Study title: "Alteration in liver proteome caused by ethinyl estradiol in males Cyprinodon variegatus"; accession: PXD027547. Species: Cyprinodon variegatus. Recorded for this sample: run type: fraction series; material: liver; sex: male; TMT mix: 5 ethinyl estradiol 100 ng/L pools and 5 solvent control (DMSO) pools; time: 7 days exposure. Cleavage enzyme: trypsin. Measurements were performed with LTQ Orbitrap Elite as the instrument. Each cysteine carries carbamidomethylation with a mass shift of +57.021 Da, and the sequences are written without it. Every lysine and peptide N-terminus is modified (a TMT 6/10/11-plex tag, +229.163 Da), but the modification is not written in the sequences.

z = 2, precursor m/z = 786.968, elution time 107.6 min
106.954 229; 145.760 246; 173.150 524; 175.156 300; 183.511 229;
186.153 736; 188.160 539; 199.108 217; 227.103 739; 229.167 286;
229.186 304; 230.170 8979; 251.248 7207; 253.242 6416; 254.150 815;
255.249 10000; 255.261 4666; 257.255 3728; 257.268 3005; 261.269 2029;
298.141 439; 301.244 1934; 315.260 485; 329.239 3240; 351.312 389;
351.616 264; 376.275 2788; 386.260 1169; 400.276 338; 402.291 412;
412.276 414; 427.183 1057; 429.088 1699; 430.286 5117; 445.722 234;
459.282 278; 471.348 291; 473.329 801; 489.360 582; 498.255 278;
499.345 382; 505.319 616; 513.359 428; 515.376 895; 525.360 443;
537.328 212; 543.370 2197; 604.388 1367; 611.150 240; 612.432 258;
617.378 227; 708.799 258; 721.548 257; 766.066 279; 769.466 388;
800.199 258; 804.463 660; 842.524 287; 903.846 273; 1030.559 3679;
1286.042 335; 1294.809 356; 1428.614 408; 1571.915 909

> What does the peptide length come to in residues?
10 residues in total.

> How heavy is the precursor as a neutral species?
1571.921 Da, the result of (m/z minus 1.00728) times 2.

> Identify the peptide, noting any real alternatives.
#1 VTIPEAEVEK, firm, 99%

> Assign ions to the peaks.
376.275 is y1 +K, 505.319 is y2 +E, 604.388 is y3 +V, 804.463 is y5 +AE, 1030.559 is y7 +PE, 329.239 is b1 +V, 430.286 is b2 +T, 543.370 is b3 +I, 769.466 is b5 +PE, 412.276 is b2-H2O, 525.360 is b3-H2O, 301.244 is a1, 402.291 is a2, 515.376 is a3, 298.141 is internal PEA, 427.183 is internal PEAE, 230.170 is cleaved tag

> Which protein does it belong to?
Bifunctional glutamate/proline--tRNA ligase (A0A3Q2GC26), residues 1444 to 1453.